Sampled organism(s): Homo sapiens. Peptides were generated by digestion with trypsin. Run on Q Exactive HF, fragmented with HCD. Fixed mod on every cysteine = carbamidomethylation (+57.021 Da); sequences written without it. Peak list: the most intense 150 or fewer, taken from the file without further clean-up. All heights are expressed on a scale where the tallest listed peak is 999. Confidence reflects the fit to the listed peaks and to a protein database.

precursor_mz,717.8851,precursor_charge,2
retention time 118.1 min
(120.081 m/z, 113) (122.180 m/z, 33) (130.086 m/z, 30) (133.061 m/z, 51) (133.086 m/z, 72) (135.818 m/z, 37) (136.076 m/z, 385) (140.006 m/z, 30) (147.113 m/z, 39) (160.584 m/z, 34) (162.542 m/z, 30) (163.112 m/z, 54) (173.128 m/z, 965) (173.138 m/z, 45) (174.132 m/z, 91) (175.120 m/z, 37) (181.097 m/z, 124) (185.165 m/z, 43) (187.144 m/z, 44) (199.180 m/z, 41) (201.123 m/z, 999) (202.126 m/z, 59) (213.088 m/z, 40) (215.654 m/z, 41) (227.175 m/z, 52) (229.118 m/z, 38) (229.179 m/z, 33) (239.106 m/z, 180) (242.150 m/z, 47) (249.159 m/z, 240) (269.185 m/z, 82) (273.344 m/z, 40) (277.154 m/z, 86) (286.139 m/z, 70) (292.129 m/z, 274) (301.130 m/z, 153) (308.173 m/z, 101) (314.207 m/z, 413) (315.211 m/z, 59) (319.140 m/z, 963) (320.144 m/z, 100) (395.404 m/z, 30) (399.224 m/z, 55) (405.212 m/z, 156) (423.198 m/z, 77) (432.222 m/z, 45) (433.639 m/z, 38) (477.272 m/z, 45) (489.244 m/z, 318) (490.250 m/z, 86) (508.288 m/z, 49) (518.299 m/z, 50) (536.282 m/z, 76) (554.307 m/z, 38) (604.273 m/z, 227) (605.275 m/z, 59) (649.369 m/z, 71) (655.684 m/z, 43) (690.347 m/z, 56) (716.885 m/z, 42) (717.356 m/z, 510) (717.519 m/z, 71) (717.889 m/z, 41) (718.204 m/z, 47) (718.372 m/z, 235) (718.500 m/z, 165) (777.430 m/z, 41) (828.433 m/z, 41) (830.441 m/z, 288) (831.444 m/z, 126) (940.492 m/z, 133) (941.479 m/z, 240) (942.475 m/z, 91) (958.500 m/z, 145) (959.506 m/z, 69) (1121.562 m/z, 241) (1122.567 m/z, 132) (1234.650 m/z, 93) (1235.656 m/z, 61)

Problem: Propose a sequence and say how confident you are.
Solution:
1. SLLYQILDGIHY (high, 99%)

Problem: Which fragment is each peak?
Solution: 319.140 y2 +HY, 432.222 y3 +I, 489.244 y4 +G, 604.273 y5 +D, 830.441 y7 +IL, 958.500 y8 +Q, 1121.562 y9 +Y, 1234.650 y10 +L, 201.123 b2 +SL, 314.207 b3 +L, 477.272 b4 +Y, 301.130 y2-H2O, 940.492 y8-H2O, 941.479 y8-NH3, 173.128 a2, 717.889 precursor²⁺, 199.180 internal LL-CO, 227.175 internal LL, 229.118 internal LD, 242.150 internal QI, 249.159 internal LY-CO, 277.154 internal LY, 286.139 internal LDG, 292.129 internal YQ, 308.173 internal GIH, 399.224 internal ILDG, 405.212 internal LYQ, 423.198 internal DGIH, 518.299 internal LLYQ, 136.076 immonium Y, 174.132 a2 isotope, 202.126 b2 isotope, 315.211 b3 isotope, 320.144 y2 isotope, 490.250 y4 isotope, 605.275 y5 isotope, 831.444 y7 isotope, 942.475 y8-NH3 isotope, 959.506 y8 isotope, 1122.567 y9 isotope, 1235.656 y10 isotope

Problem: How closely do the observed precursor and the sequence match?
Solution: The theoretical value, m/z 717.8850, yields a relative error of +0.1 ppm.

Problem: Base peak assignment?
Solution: The ion observed at m/z 201.123 is b2. It represents the first 2 residues (SL), charge 1+.

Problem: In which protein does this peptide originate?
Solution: Cyclin-dependent kinase 8 (CDK8, P49336), residues 130 to 141; it is shared, with other genes numbering 1.

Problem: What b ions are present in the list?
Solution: b2, b3 and b4.